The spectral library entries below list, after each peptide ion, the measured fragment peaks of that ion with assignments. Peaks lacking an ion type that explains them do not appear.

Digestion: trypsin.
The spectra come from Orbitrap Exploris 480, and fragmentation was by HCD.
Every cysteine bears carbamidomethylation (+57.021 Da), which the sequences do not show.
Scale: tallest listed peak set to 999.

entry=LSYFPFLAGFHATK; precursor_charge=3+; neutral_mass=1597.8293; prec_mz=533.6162
m/z|I|annotation
120.081|791|immonium F
129.102|80|y1-H2O
130.086|51|y1-NH3
136.076|999|immonium Y
147.113|105|y1
173.129|354|a2
201.123|232|b2
209.103|68|internal HA
217.133|544|internal FP-CO
223.108|300|internal SY-CO
245.128|488|internal FP
248.160|61|y2
251.103|217|internal SY
283.144|270|internal YF-CO
311.140|52|internal YF
319.199|85|y3
342.157|57|internal GFH
346.176|178|b3-H2O
358.213|155|internal PFL
364.189|57|b3
392.198|54|internal FPF
413.195|107|internal AGFH
456.255|149|y4
544.799|363|y10²⁺
603.321|52|y5
618.338|75|y11²⁺
660.345|295|y6
713.372|53|y7-H2O
731.384|553|y7
844.467|493|y8
991.536|263|y9
1088.589|443|y10
Match confidence: 99%

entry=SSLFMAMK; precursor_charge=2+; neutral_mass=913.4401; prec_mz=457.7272
m/z|I|annotation
120.081|752|immonium F
129.102|608|y1-H2O
130.086|352|y1-NH3
147.077|913|a2
147.113|714|y1
175.072|497|b2
270.143|264|b3-H2O
278.153|532|y2
349.190|526|y3
350.151|435|internal FMA
392.202|133|internal LFM
480.232|584|y4
627.299|999|y5
740.382|324|y6
827.419|126|y7
Match confidence: 99%

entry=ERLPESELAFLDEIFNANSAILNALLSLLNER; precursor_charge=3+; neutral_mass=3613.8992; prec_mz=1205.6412
m/z|I|annotation
120.081|431|immonium F
175.119|208|y1
245.076|128|internal DE
262.119|111|internal FN
358.161|165|internal LDE
376.187|109|internal FLD
418.204|289|y3
531.289|303|y4
644.373|277|y5
731.404|820|y6
765.378|153|b13²⁺
841.405|180|b7
844.488|611|y7
954.489|252|b8
957.573|485|y8
987.994|164|b17²⁺
988.494|236|b17²⁺+i
1025.525|541|b9
1028.610|373|y9
1142.651|829|y10
1172.593|459|b10
1255.736|999|y11
1285.677|275|b11
1368.822|488|y12
1400.706|253|b12
1439.859|287|y13
1526.889|246|y14
1529.746|366|b13
1640.940|273|y15
1711.982|132|y16
1789.906|148|b15
1790.903|181|b15+i
Match confidence: 99%